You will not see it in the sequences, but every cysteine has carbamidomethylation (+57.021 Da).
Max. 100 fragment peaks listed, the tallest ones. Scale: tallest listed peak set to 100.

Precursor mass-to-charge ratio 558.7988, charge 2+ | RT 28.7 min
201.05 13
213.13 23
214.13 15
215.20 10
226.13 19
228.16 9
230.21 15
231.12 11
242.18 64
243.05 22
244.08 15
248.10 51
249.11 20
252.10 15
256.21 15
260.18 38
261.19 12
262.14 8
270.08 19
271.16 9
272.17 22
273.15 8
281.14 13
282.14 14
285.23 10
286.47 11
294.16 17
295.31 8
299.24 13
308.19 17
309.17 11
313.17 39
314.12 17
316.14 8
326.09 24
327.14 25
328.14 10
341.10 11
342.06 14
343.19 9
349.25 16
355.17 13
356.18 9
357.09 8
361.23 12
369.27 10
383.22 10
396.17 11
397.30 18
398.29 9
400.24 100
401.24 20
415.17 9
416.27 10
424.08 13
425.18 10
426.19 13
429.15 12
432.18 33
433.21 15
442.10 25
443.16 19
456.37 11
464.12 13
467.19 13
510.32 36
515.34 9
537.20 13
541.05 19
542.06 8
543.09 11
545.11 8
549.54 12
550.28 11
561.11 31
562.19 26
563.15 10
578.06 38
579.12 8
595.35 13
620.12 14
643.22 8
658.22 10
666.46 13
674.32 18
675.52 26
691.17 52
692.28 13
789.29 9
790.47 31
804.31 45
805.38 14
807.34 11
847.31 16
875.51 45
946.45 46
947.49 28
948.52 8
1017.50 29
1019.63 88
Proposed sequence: VAAALLNDSDK [0.99]
Mods: none | Molecular formula: C47H81N13O18 | Monoisotopic mass: 1115.5823 Da | Mass error: +0.7 ppm | Cleavages seen: 8 of 10 | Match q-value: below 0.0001 | Taxon: Bacillus subtilis | Order not fixed by the main ion series: S9-K11
Annotated peaks:
  242.18 b3
  285.23 a4
  313.17 b4
  349.25 y3
  426.19 b5
  464.12 y4
  578.06 y5
  579.12 y5 M+1
  691.17 y6
  692.28 y6 M+1
  804.31 y7
  805.38 y7 M+1
  875.51 y8
  946.45 y9
  947.49 y9 M+1
  1017.50 y10

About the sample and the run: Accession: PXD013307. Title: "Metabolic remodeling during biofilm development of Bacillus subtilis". In terms of species, the sample is from Bacillus subtilis subsp. subtilis NCIB 3610 = ATCC 6051 = DSM 10. Sample details: strain: NCIB 3610; material: pellicle biofilm cells; time: 32 h. Peptides were produced with trypsin as the protease. Fragmented by HCD. Fragment masses are of low resolution, good to about 0.5 m/z.